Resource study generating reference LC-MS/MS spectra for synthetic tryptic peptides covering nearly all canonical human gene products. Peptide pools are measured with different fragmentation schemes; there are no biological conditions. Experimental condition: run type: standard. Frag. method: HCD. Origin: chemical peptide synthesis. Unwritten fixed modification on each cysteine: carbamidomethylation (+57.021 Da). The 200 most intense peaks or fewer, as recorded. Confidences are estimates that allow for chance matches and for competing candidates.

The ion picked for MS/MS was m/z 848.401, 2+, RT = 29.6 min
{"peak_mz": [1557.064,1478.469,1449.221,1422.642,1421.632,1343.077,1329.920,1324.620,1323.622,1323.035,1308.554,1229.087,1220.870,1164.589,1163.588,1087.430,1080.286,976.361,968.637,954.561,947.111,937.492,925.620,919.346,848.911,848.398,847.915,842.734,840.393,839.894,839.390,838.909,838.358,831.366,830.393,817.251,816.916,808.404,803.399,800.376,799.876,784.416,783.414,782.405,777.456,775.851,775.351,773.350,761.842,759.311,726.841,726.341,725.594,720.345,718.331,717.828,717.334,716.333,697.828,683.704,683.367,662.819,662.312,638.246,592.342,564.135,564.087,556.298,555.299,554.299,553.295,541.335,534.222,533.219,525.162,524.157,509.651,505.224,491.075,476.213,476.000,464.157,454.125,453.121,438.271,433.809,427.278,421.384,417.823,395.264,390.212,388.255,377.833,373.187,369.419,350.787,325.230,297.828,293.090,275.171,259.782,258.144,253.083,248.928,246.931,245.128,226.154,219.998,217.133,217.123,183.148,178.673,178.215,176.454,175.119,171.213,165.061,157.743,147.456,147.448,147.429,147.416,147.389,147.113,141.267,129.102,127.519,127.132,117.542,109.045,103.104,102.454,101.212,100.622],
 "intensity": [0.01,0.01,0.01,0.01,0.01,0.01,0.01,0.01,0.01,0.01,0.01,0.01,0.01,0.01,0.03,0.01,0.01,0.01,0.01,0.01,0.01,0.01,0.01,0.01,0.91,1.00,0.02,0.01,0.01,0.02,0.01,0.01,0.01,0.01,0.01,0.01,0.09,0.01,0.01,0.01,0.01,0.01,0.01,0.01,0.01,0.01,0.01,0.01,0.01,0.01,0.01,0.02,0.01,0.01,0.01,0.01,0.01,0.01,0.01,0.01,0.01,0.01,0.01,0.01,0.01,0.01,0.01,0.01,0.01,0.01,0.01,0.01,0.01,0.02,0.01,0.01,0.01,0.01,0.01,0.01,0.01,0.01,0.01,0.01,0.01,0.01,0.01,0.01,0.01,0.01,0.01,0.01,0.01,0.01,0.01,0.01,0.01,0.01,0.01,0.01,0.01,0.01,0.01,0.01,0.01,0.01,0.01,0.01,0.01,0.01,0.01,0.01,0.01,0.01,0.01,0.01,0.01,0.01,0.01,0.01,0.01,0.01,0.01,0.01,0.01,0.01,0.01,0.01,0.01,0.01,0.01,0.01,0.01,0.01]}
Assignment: PFQCPECGKGFLQK
Probability: 0.99
Other contenders: none
Modified residues: only the fixed ones
Intensity explained: 51%
Bonds covered: 11 of 13
Measured neutral mass: 1694.787 Da
Order taken from the database: P5-E6, G10-F11
Labelled peaks: precursor^2 = 848.398, y10 = 1163.588, precursor-17^2 = 839.894, y12^2 = 726.341, b4 = 533.219, y11 = 1323.622, y13^2 = 799.876, precursor-18^2 = 839.390, b3 = 373.187, y12-17^2 = 717.828, y10 13C = 1164.589, y13^2 13C = 800.376, precursor-17^2 13C = 840.393, b13^2 = 775.351, y12^2 13C = 726.841, y12-17^2 13C = 718.331, y11^2 = 662.312, y5 = 592.342, b12 = 1421.632, y8 = 937.492, y11 13C = 1324.620, b13^2 13C = 775.851, y3 = 388.255, a4 = 505.224, b11 = 1308.554, internal GKGF = 390.212, a2 = 217.133, b2 = 245.128, b6 = 759.311, y7 = 777.456, b12 13C = 1422.642, b4 13C = 534.222, y2-17 = 258.144, y11^2 13C = 662.819, y1 = 147.113, y1-18 = 129.102, y2 = 275.171, b9-17 = 1087.430, b8 = 976.361, b7 = 919.346